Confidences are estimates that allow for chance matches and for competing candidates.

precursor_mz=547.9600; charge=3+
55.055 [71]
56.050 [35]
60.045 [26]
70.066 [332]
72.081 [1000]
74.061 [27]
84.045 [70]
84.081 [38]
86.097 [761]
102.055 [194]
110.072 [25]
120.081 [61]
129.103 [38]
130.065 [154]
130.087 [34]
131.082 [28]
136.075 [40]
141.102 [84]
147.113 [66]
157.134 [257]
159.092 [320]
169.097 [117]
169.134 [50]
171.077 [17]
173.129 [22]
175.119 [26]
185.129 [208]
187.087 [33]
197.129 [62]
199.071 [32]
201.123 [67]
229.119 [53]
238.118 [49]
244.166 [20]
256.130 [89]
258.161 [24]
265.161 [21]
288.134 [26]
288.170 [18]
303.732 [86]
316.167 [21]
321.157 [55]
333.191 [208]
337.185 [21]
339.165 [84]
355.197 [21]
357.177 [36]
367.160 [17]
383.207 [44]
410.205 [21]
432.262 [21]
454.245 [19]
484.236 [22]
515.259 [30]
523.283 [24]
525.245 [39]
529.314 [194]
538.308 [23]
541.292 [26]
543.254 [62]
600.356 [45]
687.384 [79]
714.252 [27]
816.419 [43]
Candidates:
1. IAPASTWVESAPVWK [0.99]
Modifications: none
Calculated mass: 1640.8562 Da
Error: +1.2 ppm
Explained intensity: 82%
Backbone bonds with an ion: 9 of 14
Measured neutral mass: 1640.858 Da
Residues whose order the peaks leave open: I1-A2, P3-T6, W7-V8
Peak annotations:
| m/z | ion |
|---|---|
| 60.045 | Imm-S |
| 70.066 | Imm-P |
| 72.081 | Imm-V |
| 74.061 | y1 2+ |
| 84.045 | Imm-E-H2O |
| 84.081 | Imm-K-NH3 |
| 86.097 | Imm-L/I |
| 102.055 | Imm-E |
| 129.103 | y1-H2O |
| 130.087 | y1-NH3 |
| 141.102 | internal-AP-CO |
| 147.113 | y1 |
| 157.134 | a2 |
| 159.092 | Imm-W |
| 169.097 | internal-AP |
| 169.134 | internal-PV-CO |
| 185.129 | b2 |
| 197.129 | internal-PV |
| 201.123 | internal-VE-CO |
| 229.119 | internal-VE |
| 238.118 | internal-PAS-H2O |
| 256.130 | internal-PAS |
| 265.161 | y4 2+ |
| 288.134 | internal-TW |
| 316.167 | y2-NH3 |
| 333.191 | y2 |
| 355.197 | internal-SAPV |
| 357.177 | internal-PAST |
| 383.207 | internal-PVW |
| 432.262 | y3 |
| 454.245 | internal-APVW |
| 523.283 | b6-H2O |
| 529.314 | y4 |
| 541.292 | b6 |
| 543.254 | internal-PASTW |
| 600.356 | y5 |
| 687.384 | y6 |
| 816.419 | y7 |

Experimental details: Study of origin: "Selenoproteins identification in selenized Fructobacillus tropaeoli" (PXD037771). Organism(s): Fructobacillus tropaeoli. Conditions of this sample: strain: CRL 2034; material: cell-free extract; medium: MRSf; time: 24 h growth; extract: size-exclusion chromatography selenium peak fraction, trypsin digest. Protein digestion was performed with trypsin. Instrument: Q Exactive HF, HCD.